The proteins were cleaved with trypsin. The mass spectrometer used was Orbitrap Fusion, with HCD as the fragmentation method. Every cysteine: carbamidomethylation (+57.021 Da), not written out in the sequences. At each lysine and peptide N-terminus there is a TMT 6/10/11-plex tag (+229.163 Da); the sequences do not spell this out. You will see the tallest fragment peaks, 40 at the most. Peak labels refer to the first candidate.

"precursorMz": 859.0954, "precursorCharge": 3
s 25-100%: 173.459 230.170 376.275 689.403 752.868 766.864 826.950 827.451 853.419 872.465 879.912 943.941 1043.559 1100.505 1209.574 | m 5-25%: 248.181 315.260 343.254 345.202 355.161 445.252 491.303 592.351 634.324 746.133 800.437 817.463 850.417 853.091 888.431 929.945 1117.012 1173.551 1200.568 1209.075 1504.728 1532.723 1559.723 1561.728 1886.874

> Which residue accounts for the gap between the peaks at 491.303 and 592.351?
For a gap of 101.048, the match is threonine (T), with residue mass 101.048.

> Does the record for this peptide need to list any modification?
Nope.

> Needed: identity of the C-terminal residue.
Lysine (K).

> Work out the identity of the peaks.
intact tag 230.170, a1 315.260, b1 343.254, y4 2+ 345.202, internal-QEP 355.161, y1 376.275, b5 2+ 445.252, y2 491.303, y3 592.351, b3 634.324, y4 689.403, b10 2+ 766.864, y5-NH3 800.437, y5 817.463, prec-H2O 3+ 853.091, prec-NH3 3+ 853.419, b5-NH3 872.465, b12 2+ 879.912, b13 2+ 943.941, y7 1043.559, b16 2+ 1100.505, y16 2+ 1117.012, a10 1504.728, b10 1532.723, b13 1886.874

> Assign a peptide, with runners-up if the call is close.
LCMVRPCEQEPEQPTDK, near certain

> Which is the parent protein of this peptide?
CCN family member 3 (CCN3, P48745), residues 243 to 259.

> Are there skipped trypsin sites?
No, none.

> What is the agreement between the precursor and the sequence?
Using the theoretical m/z of 859.0955, one obtains an error of -0.1 ppm.